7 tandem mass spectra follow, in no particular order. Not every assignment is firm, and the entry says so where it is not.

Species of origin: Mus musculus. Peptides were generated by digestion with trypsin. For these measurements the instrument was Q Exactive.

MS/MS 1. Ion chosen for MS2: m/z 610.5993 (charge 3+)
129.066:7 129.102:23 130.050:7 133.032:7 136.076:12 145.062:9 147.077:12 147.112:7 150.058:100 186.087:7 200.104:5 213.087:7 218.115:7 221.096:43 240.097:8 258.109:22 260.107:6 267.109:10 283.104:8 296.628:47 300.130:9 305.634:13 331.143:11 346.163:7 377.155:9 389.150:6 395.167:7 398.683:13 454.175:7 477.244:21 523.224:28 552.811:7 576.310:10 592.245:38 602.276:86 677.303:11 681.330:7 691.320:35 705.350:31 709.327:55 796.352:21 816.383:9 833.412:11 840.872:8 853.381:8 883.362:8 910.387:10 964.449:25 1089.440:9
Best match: HEQQSVSGGSGQNGQQAM
Confidence: very high, 99%
Runners-up: nothing close
Explained intensity: 59%
Cleavages seen: 9 of 17
Organism: Mus musculus
Peak assignments: y1 = 150.058, b6 = 709.327, b5-H2O(2+) = 296.628, y2 = 221.096, b5-H2O = 592.245, b6-H2O = 691.320, b4 = 523.224, int. EQ = 258.109, b7 = 796.352, b5(2+) = 305.634, b7(2+) = 398.683, y3-H2O = 331.143, b2 = 267.109, int. SG = 145.062, int. GQN = 300.130, b3-H2O = 377.155, int. EQ-H2O = 240.097, b17(2+) = 840.872, b8 = 853.381, int. GQ = 186.087, b6-H2O(2+) = 346.163, b3 = 395.167, a6 = 681.330, int. QA = 200.104

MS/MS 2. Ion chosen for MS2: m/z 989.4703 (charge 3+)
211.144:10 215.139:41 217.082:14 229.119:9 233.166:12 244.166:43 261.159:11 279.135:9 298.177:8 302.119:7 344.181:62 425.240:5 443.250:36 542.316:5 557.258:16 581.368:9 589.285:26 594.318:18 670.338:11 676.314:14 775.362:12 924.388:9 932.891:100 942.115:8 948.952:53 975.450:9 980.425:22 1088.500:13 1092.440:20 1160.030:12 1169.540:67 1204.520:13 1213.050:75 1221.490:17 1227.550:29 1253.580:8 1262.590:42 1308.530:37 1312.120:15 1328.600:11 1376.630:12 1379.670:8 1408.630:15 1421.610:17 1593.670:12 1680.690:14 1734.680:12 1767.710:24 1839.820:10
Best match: TLEVVSPSQ[+0.9840]SVTGSAGHTPYYQSPTDEK
Confidence: moderate, 70%
Runners-up: nothing close
Peak assignments: y23(2+) = 1213.050, y22(2+) = 1169.540, b3 = 344.181, y24(2+) = 1262.590, b2 = 215.139, b4 = 443.250, y10 = 1227.550, y5 = 589.285, y25(2+) = 1312.120, int. SQ[+0.9840] = 217.082, y6 = 676.314, y23-NH3(2+) = 1204.520, y26(2+) = 1376.630, y11 = 1328.600, int. EV = 229.119, y24-H2O(2+) = 1253.580, b4-H2O = 425.240, b5 = 542.316

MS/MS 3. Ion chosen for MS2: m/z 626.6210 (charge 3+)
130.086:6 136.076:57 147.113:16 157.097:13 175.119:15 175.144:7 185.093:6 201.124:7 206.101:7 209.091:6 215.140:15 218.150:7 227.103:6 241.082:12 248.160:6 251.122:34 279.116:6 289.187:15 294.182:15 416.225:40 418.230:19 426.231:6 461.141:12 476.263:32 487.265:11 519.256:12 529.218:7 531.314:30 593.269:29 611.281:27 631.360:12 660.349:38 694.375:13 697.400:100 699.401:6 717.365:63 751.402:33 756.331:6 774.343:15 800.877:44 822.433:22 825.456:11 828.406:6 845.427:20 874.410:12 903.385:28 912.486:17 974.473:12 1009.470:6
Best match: HSVDATYEEQGPSPGFR selected as M+1
Confidence: very high, 99%
Runners-up: nothing close
Explained intensity: 37%
Cleavages seen: 8 of 16
Organism: Mus musculus
Peak assignments: y7 = 717.365, Y immonium = 136.076, y6 = 660.349, y4 = 476.263, b6-H2O = 593.269, b8 = 903.385, b6 = 611.281, y8 = 845.427, y1 = 175.119, b7 = 774.343, y9 = 974.473, b7-H2O = 756.331, y8-NH3 = 828.406

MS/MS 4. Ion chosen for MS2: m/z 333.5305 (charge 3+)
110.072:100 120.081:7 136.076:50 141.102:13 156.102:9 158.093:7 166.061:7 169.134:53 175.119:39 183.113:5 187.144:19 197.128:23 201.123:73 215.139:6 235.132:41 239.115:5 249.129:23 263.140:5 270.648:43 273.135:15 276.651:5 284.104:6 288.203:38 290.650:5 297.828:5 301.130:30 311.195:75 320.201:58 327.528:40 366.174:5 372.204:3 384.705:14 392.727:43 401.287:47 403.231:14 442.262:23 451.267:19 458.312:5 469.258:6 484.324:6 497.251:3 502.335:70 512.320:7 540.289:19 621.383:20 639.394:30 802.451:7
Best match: PVYHTLIR
Confidence: very high, 99%
Runners-up: nothing close
Explained intensity: 75%
Cleavages seen: 7 of 7
Organism: Mus musculus
Peak assignments: H immonium = 110.072, y5-H2O(2+) = 311.195, y4 = 502.335, y5(2+) = 320.201, a2 = 169.134, Y immonium = 136.076, y3 = 401.287, y6-H2O(2+) = 392.727, precursor-H2O(3+) = 327.528, y1 = 175.119, y2 = 288.203, int. YH = 301.130, y5 = 639.394, b2 = 197.128, b4(2+) = 249.129, y7-H2O(2+) = 442.262, y5-H2O = 621.383, int. TL-CO = 187.144, y7(2+) = 451.267, int. YH-CO = 273.135, y1-NH3 = 158.093, y6 = 802.451, int. TL = 215.139, a4 = 469.258, y4-H2O = 484.324, int. HT = 239.115, int. VY = 263.140, b5-H2O(2+) = 290.650, b4 = 497.251

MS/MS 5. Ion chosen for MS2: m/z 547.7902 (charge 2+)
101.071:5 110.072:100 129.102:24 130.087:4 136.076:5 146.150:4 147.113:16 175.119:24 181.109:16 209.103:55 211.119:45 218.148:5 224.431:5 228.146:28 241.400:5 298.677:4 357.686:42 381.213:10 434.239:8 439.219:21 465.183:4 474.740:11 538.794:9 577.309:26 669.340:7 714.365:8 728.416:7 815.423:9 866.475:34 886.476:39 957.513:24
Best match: HAASPLHYAK
Confidence: very high, 99%
Runners-up: nothing close
Explained intensity: 68%
Cleavages seen: 7 of 9
Organism: Mus musculus
Peak assignments: H immonium = 110.072, b2 = 209.103, b7(2+) = 357.686, y8 = 886.476, b6 = 577.309, y1-H2O = 129.102, y9 = 957.513, b8(2+) = 439.219, y1 = 147.113, a2 = 181.109, b9(2+) = 474.740, y3 = 381.213, b7 = 714.365, y6 = 728.416, Y immonium = 136.076, y2 = 218.148, y1-NH3 = 130.087

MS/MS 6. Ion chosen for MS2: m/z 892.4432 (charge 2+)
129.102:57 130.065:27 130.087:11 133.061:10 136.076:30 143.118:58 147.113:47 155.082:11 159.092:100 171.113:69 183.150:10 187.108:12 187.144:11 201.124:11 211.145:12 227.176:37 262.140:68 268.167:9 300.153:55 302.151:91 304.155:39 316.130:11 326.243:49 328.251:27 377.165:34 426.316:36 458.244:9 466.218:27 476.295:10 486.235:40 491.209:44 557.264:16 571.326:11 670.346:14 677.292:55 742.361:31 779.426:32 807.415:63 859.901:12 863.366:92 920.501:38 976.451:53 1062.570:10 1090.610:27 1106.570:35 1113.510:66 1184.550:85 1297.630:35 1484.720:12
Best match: GLEWLAHIWWNDDK selected as M+1
Confidence: high, 90%
Runners-up: nothing close
Explained intensity: 66%
Cleavages seen: 12 of 13
Peak assignments: W immonium = 159.092, y6 = 863.366, y9 = 1184.550, b2 = 171.113, y2 = 262.140, y8 = 1113.510, b7 = 807.415, a2 = 143.118, y1-H2O = 129.102, b3 = 300.153, y5 = 677.292, y7 = 976.451, y1 = 147.113, y4 = 491.209, b4 = 486.235, b8 = 920.501, b9 = 1106.570, y10 = 1297.630, y3 = 377.165, y11(2+) = 742.361, y8(2+) = 557.264, y1-NH3 = 130.087, int. EW = 316.130

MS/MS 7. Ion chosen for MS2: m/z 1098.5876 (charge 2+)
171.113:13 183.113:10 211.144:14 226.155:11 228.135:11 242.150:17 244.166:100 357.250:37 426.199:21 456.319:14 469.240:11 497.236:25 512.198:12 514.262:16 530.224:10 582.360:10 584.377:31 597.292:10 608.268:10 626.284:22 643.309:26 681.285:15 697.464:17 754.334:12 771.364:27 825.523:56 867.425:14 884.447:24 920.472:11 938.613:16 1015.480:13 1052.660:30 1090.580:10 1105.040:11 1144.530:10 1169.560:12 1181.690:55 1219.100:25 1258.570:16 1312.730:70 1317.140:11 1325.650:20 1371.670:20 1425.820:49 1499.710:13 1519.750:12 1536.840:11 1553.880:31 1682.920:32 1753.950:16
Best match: LGASNAEQLMENIGAIQVLPK
Confidence: very high, 99%
Runners-up: nothing close
Explained intensity: 82%
Cleavages seen: 16 of 20
Organism: Mus musculus
Peak assignments: y2 = 244.166, y12 = 1312.730, y8 = 825.523, y11 = 1181.690, y13 = 1425.820, y3 = 357.250, y15 = 1682.920, y5 = 584.377, y14 = 1553.880, y10 = 1052.660, b8 = 771.364, b7 = 643.309, b6-NH3 = 497.236, b9 = 884.447, b7-NH3 = 626.284, b5-NH3 = 426.199, b13 = 1371.670, b3 = 242.150, y6 = 697.464, b6 = 514.262, y9 = 938.613, b12 = 1258.570, y16 = 1753.950, int. LP = 211.144, y4 = 456.319, b9-NH3 = 867.425, b2 = 171.113, b10 = 1015.480, b15 = 1499.710, b8-NH3 = 754.334, y2-H2O = 226.155, int. NI = 228.135, y14-NH3 = 1536.840, b11 = 1144.530